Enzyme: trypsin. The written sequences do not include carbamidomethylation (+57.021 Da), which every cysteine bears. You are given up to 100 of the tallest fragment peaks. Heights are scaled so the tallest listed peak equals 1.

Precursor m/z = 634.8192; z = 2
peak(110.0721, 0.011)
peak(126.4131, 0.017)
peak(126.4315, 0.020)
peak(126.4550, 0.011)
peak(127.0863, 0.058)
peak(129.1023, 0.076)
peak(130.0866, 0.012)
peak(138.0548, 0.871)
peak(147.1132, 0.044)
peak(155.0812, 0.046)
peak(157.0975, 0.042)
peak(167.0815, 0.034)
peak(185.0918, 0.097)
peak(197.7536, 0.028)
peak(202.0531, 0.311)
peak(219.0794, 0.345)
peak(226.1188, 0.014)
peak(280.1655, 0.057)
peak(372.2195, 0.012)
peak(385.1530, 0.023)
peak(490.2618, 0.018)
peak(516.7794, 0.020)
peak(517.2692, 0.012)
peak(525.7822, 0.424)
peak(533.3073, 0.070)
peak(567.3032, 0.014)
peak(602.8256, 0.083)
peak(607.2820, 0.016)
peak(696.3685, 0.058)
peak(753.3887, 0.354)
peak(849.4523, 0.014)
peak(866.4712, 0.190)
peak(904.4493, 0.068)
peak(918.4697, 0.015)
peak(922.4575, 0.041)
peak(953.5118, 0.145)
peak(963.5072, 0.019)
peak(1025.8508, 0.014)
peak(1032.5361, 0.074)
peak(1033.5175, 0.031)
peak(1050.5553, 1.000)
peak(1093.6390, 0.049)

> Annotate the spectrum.
147.11 y1 +K
533.31 y5
696.37 y6 +Y
753.39 y7 +G
866.47 y8 +I
953.51 y9 +S
1050.56 y10 +P
525.78 y10++
219.08 b2 +AM[Oxidation]
129.10 y1-H2O
130.09 y1-NH3
372.22 y3-NH3
849.45 y8-NH3
1032.54 y10-H2O
516.78 y10-H2O++
517.27 y10-NH3++
155.08 b2-CH4SO
385.15 b4-H2O
157.10 internal PS-CO
167.08 internal PS-H2O
185.09 internal PS

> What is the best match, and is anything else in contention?
AM[Oxidation]PSIGYGSNKK
How sure: 0.99

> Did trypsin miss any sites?
Yes, 1; the enzyme did not cut after K11.

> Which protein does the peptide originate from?
60S ribosomal protein L32 (SMACR_01898, A0A8S9A0Z9), residues 52 to 63.

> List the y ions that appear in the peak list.
y1, y5, y6, y7, y8, y9 and y10.

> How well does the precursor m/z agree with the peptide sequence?
We calculate m/z 634.8188, so the error is +0.6 ppm.